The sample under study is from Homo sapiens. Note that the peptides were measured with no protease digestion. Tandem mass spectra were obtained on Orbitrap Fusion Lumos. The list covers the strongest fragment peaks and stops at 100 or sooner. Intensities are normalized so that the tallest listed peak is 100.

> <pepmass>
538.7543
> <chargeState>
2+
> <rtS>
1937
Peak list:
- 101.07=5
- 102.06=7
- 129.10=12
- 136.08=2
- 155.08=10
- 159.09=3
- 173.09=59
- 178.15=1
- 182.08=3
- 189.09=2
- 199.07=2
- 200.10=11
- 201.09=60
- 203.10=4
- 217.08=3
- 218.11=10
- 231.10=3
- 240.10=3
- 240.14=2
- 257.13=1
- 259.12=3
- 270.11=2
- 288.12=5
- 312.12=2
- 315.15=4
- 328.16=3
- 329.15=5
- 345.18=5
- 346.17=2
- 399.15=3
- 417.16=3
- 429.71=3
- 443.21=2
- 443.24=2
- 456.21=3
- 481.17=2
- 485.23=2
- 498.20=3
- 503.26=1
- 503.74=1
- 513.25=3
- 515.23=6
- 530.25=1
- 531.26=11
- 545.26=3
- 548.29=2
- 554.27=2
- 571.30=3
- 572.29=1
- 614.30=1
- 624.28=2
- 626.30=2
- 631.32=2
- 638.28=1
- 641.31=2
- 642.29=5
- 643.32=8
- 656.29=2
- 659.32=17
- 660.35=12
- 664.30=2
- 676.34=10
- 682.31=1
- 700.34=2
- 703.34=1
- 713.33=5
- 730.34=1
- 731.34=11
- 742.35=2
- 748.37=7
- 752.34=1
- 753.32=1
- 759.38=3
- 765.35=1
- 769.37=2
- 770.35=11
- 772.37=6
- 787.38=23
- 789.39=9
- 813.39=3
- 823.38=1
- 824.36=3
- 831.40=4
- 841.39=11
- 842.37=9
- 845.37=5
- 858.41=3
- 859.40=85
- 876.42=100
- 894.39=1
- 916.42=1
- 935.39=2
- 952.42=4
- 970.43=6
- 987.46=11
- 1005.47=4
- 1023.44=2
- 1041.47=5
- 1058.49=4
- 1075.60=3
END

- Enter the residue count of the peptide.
  Length: 9 residues.

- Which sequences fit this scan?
  AESEKWQQA
How sure: very strong, 99%

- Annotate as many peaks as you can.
  101.07 imm(Q)
102.06 imm(E)
159.09 imm(W)
173.09 a2
189.09 int ES-CO
199.07 int ES-H2O
200.10 y2-H2O
201.09 b2
217.08 int ES
218.11 y2
257.13 int QQ
270.11 b3-H2O
288.12 b3
315.15 int WQ
328.16 y3-H2O
329.15 y3-NH3
345.18 int SEK
346.17 y3
399.15 b4-H2O
417.16 b4
429.71 y7-H2O++
443.21 int WQQ
443.24 int KWQ
485.23 b8-H2O++
515.23 y4-NH3
531.26 int SEKW
545.26 b5
571.30 int KWQQ
572.29 int EKWQ
643.32 y5-NH3
660.35 y5
703.34 a6
713.33 b6-H2O
731.34 b6
772.37 y6-NH3
789.39 y6
831.40 a7
841.39 b7-H2O
842.37 b7-NH3
858.41 y7-H2O
859.40 b7
876.42 y7
970.43 b8-NH3
987.46 b8
1005.47 y8
Another precursor seems to contribute: TEYKNEEY/2 at m/z 538.23, with y1 182.08, b2 231.10, y5 682.31, b6 765.35, y6 845.37, b7 894.39